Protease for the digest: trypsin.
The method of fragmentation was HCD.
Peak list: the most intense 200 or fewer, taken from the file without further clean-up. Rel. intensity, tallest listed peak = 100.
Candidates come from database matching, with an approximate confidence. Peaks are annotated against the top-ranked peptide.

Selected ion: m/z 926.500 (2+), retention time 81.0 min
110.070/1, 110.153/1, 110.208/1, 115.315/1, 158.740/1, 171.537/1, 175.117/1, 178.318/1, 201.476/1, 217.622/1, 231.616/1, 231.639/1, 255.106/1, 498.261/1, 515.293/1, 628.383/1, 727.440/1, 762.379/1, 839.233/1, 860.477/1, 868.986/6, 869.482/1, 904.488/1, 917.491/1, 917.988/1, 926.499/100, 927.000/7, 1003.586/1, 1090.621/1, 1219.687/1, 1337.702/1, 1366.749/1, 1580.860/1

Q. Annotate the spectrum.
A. 926.499 (p++); 927.000 (p++ isotope); 868.986 (y15++); 917.491 (p-H2O++); 1337.702 (b11+); 917.988 (p-H2O++ isotope); 1090.621 (y10+); 515.293 (y5+); 1580.860 (y14+); 869.482 (y15++ isotope); 498.261 (y5-NH3+); 1366.749 (y12+); 1219.687 (y11+); 175.117 (y1+); 860.477 (y15-NH3++); 762.379 (b6+); 628.383 (y6+); 255.106 (b2-NH3+); 1003.586 (y9+); 727.440 (y7+)

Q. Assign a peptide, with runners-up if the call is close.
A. DRTIFESYLVIPAATR
How sure: 99%
Runners-up: none found

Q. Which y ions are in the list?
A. y1, y5, y6, y7, y9, y10, y11, y12, y14 and y15.

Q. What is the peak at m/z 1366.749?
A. The peak at m/z 1366.749 comes from y12+, that is, the last 12 residues (FESYLVIPAATR), charge 1+.

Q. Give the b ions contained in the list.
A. b6 and b11.

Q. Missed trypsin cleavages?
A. Cleavage was missed after R2, for a total of 1.